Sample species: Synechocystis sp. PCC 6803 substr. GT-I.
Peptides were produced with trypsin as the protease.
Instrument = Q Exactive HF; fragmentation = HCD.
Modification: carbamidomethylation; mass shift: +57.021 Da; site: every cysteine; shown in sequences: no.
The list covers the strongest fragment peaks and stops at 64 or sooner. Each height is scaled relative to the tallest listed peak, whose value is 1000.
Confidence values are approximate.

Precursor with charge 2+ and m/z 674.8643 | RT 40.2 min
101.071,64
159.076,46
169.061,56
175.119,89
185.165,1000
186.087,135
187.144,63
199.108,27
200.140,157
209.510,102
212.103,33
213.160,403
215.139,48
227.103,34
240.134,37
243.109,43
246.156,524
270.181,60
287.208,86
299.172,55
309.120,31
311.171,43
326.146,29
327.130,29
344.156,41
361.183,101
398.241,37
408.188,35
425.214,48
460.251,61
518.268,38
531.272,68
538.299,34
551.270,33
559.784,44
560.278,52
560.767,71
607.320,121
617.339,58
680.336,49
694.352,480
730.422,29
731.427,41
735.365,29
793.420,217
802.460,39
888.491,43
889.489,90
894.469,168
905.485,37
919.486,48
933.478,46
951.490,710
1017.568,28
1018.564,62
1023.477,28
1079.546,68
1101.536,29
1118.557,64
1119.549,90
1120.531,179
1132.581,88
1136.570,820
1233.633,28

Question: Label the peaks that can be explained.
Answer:
175.119: y1 +R
246.156: y2 +A
361.183: y3 +D
460.251: y4 +V
607.320: y5 +F
694.352: y6 +S
793.420: y7 +V
894.469: y8 +T
951.490: y9 +G
1079.546: y10 +Q
1136.570: y11 +G
213.160: b2 +VI
270.181: b3 +G
398.241: b4 +Q
344.156: y3-NH3
933.478: y9-H2O
531.272: y10-H2O++
1118.557: y11-H2O
1119.549: y11-NH3
559.784: y11-H2O++
560.278: y11-NH3++
538.299: b6-H2O
185.165: a2
159.076: GT internal
186.087: GQ internal
243.109: GQG internal
299.172: IGQ internal
101.071: imm Q

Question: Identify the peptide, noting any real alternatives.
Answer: VIGQGTVSFVDAR
Estimated probability: 99%
Alternatives: none

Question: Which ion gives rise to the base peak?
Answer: At m/z 185.165: a2, corresponding to the first 2 residues (VI), charge 1+, minus CO.

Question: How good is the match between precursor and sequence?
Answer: Calculated m/z 674.8646 implies an error of -0.5 ppm.